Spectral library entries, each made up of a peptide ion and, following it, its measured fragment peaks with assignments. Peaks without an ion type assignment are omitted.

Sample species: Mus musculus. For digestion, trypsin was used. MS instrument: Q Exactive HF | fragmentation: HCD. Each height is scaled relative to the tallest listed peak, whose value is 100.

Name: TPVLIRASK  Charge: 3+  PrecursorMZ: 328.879
786.521(23) <y7>; 687.451(72) <y6>; 670.428(7) <y6-NH3>; 669.443(7) <y6-H2O>
574.368(38) <y5>; 557.345(3) <y5-NH3>; 556.358(3) <y5-H2O>; 461.284(6) <y4>
442.290(19) <y8++>; 393.763(53) <y7++>; 344.229(49) <y6++>; 295.196(100) <y8+++>
287.687(9) <y5++>; 199.108(8) <b2>; 171.113(22) <a2>; 147.113(29) <y1>
130.086(31) <y1-NH3>; 129.102(37) <y1-H2O>; 112.087(3) <imm. R-NH3>
Probability: 99%

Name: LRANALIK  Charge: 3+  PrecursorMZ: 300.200
622.372(2) <b6-NH3>; 526.310(37) <b5>; 509.282(15) <b5-NH3>; 498.315(29) <a5>
455.272(42) <b4>; 444.320(7) <y4>; 438.248(10) <b4-NH3>; 427.281(6) <a4>
413.225(3) <internal-RANA>; 393.255(6) <y7++>; 373.281(14) <y3>; 342.187(5) <internal-RAN>
341.230(10) <b3>; 313.236(3) <a3>; 270.194(12) <b2>; 260.197(52) <y2>
255.145(3) <b5-NH3++>; 253.166(20) <b2-NH3>; 242.186(9) <y2-H2O>; 228.142(6) <b4++>
187.145(2) <y3++>; 186.088(3) <internal-AN>; 185.129(2) <internal-AL>; 157.134(7) <internal-AL-CO>
147.113(100) <y1>; 130.087(53) <y1-NH3>; 129.102(61) <y1-H2O>; 112.087(2) <imm. R-NH3>
Probability: 99%

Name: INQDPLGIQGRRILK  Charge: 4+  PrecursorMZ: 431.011
683.923(9) <y12++ iso1>; 683.423(8) <y12++>; 625.907(59) <y11++>; 617.391(5) <y11-NH3++>
577.381(18) <y10++>; 568.272(8) <b5>; 551.247(3) <b5-NH3>; 520.839(100) <y9++>
512.326(9) <y9-NH3++>; 492.325(6) <y8++>; 471.221(10) <b4>; 435.786(5) <y7++>
417.607(11) <y11+++>; 358.136(4) <internal-NQD>; 356.193(2) <b3>; 260.196(2) <y2>
244.093(3) <internal-QD>; 243.108(8) <internal-NQ>; 228.134(6) <b2>; 211.109(3) <b2-NH3>
171.113(3) <internal-LG>; 147.113(9) <y1>; 143.118(13) <internal-LG-CO>; 130.086(6) <y1-NH3>
129.103(8) <y1-H2O>; 101.071(6) <imm. Q>
Probability: 99%